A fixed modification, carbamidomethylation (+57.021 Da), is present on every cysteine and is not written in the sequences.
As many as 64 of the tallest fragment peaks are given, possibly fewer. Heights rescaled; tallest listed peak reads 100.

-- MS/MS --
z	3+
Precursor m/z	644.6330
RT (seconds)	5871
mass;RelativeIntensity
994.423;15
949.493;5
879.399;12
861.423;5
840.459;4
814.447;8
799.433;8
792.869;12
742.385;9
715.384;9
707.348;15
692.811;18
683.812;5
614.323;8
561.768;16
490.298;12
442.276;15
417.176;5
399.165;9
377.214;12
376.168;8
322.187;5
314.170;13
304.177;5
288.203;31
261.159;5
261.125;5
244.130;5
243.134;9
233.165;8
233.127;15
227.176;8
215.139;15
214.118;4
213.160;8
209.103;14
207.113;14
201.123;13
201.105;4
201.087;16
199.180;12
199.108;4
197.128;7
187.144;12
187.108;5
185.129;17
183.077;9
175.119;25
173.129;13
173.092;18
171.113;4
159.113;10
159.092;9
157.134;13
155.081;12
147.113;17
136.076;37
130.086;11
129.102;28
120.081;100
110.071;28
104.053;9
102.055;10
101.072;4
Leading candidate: EAFSLFDKDGDGCITTR, probability 0.99
PTMs: only the fixed ones; Molecular formula: C82H126N22O30S; Theoretical neutral mass: 1930.8731 Da; Error: +2.1 ppm; Intensity explained: 36%; Protein: Calmodulin-like protein 3 (CALML3, P27482)
Annotation: immonium F at 120.081; y1 at 175.119; y12^2 at 692.811; a2 at 173.092; y10^2 at 561.768; b2 at 201.087; y6 at 707.348; y9 at 994.423; y3 at 377.214; y8 at 879.399; y4 at 490.298; y14^2 at 792.869; a1 at 102.055; b2-18 at 183.077; b4-18 at 417.176; y12-18^2 at 683.812

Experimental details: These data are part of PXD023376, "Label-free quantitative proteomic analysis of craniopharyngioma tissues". The biological material was derived from Homo sapiens. Recorded for this sample: material: tumor tissue; clinical group: papillary craniopharyngioma. The protein sample was treated with trypsin for digestion. These are HCD spectra acquired on Q Exactive Plus.